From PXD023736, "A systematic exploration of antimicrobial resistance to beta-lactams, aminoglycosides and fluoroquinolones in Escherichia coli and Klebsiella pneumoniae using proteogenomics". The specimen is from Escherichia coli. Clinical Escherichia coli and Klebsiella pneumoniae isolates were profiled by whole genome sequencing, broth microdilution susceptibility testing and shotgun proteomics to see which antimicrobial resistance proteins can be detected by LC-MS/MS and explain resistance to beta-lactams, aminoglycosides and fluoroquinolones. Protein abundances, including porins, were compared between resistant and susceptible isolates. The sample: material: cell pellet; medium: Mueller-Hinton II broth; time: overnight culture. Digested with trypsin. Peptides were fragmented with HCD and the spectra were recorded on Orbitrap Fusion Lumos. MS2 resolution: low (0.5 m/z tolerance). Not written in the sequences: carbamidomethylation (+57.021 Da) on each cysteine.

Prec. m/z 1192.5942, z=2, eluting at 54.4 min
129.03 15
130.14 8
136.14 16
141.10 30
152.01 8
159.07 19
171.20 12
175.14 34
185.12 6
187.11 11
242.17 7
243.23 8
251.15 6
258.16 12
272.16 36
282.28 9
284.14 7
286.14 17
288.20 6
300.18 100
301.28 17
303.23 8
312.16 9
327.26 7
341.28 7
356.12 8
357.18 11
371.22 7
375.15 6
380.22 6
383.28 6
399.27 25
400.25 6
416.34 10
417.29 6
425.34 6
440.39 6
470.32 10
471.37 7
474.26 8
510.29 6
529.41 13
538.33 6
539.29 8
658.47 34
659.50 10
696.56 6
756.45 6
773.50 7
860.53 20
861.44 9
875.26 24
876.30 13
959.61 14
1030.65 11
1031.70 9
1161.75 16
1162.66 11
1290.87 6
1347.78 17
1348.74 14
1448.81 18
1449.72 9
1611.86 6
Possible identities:
  LWVASTDYTGEMAVSDEILKR - 0.99
Modifications: none
Chemical formula: C105H166N26O35S
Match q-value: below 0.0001
Organism: Escherichia coli
Precursor neutral mass: 2383.174 Da
Annotated peaks:
129.03 15 none
130.14 8 none
136.14 16 immonium Y
141.10 30 none
152.01 8 none
159.07 19 immonium W
171.20 12 none
175.14 34 y_1
185.12 6 none
187.11 11 none
242.17 7 none
243.23 8 none
251.15 6 none
258.16 12 none
272.16 36 a_2
282.28 9 b_2-H2O
284.14 7 none
286.14 17 y_2-NH3
288.20 6 none
300.18 100 b_2
301.28 17 none
303.23 8 y_2
312.16 9 none
327.26 7 none
341.28 7 none
356.12 8 none
357.18 11 none
371.22 7 a_3
375.15 6 none
380.22 6 none
383.28 6 none
399.27 25 b_3
400.25 6 b_3 iso1
416.34 10 y_3
417.29 6 none
425.34 6 none
440.39 6 none
470.32 10 b_4
471.37 7 none
474.26 8 none
510.29 6 none
529.41 13 y_4
538.33 6 none
539.29 8 b_5-H2O
658.47 34 y_5
659.50 10 y_5 iso1
696.56 6 none
756.45 6 y_6-NH3
773.50 7 none
860.53 20 y_7
861.44 9 y_7 iso1
875.26 24 none
876.30 13 none
959.61 14 y_8
1030.65 11 y_9
1031.70 9 y_9 iso1
1161.75 16 y_10
1162.66 11 y_10 iso1
1290.87 6 y_11
1347.78 17 y_12
1348.74 14 y_12 iso1
1448.81 18 y_13
1449.72 9 y_13 iso1
1611.86 6 none